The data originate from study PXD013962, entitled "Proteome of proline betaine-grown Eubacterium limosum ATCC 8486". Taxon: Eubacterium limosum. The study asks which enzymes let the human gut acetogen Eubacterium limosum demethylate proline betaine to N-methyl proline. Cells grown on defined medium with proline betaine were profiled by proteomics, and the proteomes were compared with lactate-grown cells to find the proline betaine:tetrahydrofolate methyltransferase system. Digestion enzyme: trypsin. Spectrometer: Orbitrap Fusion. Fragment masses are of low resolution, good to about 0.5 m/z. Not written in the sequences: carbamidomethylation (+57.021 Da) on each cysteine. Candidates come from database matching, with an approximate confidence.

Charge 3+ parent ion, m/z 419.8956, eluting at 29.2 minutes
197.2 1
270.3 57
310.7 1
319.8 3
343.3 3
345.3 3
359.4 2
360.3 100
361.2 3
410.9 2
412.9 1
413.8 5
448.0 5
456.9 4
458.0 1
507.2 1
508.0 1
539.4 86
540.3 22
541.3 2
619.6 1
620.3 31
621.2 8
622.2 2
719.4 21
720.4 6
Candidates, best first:
1. FDDEIVPVPVK | very likely
Mods: none
From protein: Acetyl-CoA acetyltransferase (B2M23_01195, A0AAC9QRC8)
Position in protein: 196-206
Taxon: Eubacterium limosum
Order taken from the database: F1-E4, P7-V8, P9-K11
Marked peaks: 270.3 y5²⁺, 319.8 y6²⁺, 343.3 y3, 360.3 b6²⁺, 507.2 b4, 539.4 y5, 540.3 y5+i, 620.3 b5, 621.2 b5+i, 719.4 b6, 720.4 b6+i